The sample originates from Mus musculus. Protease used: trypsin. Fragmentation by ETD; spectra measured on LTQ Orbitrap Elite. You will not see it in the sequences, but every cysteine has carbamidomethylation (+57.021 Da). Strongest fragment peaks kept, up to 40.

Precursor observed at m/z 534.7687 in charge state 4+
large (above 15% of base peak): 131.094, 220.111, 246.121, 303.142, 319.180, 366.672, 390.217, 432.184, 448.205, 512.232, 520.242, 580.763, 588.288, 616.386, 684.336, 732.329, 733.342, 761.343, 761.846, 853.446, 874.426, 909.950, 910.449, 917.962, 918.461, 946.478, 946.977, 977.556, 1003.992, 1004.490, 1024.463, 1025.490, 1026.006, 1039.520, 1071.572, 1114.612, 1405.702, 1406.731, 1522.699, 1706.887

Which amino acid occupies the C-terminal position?
The residue is lysine (K).

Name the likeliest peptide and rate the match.
- AMVALIDVFHQYSGREGDK [99%]

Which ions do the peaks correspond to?
131.094 is z(1); 246.121 is z(2); 303.142 is z(3); 432.184 is z(4); 588.288 is z(5); 366.672 is z(7)²⁺; 448.205 is z(8)²⁺; 512.232 is z(9)²⁺; 580.763 is z(10)²⁺; 761.343 is z(13)²⁺; 874.426 is z(15)²⁺; 909.950 is z(16)²⁺; 220.111 is c(2); 319.180 is c(3); 390.217 is c(4); 616.386 is c(6); 977.556 is c(9); 1114.612 is c(10); 853.446 is c(15)²⁺; 917.962 is c(16)²⁺; 946.478 is c(17)²⁺; 1003.992 is c(18)²⁺; 733.342 is z(7)+H; 1024.463 is z(9)+H; 1522.699 is z(13)+H; 761.846 is z(13)²⁺+i; 910.449 is z(16)²⁺+i; 918.461 is c(16)²⁺+i; 946.977 is c(17)²⁺+i; 1004.490 is c(18)²⁺+i

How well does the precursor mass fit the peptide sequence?
Calc. m/z 534.7690, error -0.6 ppm.

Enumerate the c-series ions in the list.
c2, c3, c4, c6, c9, c10, c15, c16, c17 and c18.

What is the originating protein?
Protein S100-B (S100b, P50114), residues 7 to 25.